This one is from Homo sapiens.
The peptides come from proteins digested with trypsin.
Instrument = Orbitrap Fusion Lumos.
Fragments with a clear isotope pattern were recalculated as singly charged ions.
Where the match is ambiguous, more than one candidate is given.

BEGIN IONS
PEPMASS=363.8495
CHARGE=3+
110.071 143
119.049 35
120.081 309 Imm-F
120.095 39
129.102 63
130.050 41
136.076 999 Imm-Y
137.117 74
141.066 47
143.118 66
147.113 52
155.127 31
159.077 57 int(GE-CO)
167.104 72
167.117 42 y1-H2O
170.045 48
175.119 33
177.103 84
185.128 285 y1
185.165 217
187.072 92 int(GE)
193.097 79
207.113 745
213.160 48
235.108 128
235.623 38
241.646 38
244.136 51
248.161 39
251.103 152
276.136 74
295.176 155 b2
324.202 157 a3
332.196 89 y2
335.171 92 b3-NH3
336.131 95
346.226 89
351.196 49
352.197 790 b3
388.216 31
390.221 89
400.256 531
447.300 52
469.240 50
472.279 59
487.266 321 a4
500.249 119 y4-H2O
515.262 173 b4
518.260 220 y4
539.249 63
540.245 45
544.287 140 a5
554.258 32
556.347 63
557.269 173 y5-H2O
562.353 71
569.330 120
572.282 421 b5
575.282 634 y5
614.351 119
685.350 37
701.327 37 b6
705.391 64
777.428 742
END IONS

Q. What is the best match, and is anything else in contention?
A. R[Label:13C(6)15N(4)]QGYGEGFR[Label:13C(6)15N(4)]
How sure: 99%

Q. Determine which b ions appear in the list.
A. b2, b3, b4, b5 and b6.

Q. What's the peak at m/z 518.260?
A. The signal at m/z 518.260 corresponds to y4, namely the last 4 residues (EGFR), charge 1+.

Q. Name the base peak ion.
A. m/z 136.076: Imm-Y, the immonium ion of tyrosine.